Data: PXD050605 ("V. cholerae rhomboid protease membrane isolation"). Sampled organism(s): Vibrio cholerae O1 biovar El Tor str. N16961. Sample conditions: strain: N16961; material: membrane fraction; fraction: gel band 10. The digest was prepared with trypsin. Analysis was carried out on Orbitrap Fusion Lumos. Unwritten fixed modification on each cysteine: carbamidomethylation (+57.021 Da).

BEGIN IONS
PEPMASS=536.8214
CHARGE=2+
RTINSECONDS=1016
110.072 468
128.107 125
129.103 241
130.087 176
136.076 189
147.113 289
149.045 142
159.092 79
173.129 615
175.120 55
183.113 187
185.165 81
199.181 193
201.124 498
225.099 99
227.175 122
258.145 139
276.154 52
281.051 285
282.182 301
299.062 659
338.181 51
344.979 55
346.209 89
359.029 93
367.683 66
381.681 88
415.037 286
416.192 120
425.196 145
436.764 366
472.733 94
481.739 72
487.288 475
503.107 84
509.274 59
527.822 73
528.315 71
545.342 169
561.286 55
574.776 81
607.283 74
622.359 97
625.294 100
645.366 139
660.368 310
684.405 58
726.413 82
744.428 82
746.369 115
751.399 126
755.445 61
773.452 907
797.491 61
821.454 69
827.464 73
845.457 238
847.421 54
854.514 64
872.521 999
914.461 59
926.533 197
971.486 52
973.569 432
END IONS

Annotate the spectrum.
147.113 -> y1 +K; 276.154 -> y2 +E; 545.342 -> y4 +RI; 660.368 -> y5 +D; 773.452 -> y6 +L; 872.521 -> y7 +V; 436.764 -> y7++; 973.569 -> y8 +T; 487.288 -> y8++; 201.124 -> b2 +VT; 684.405 -> b6; 797.491 -> b7 +I; 926.533 -> b8 +E; 129.103 -> y1-H2O; 130.087 -> y1-NH3; 258.145 -> y2-H2O; 755.445 -> y6-H2O; 854.514 -> y7-H2O; 183.113 -> b2-H2O; 282.182 -> b3-H2O; 173.129 -> a2; 527.822 -> p-H2O++

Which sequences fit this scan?
VTVLDRIEK (99%)

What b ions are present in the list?
b2, b6, b7 and b8.

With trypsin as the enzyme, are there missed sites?
1: after R6.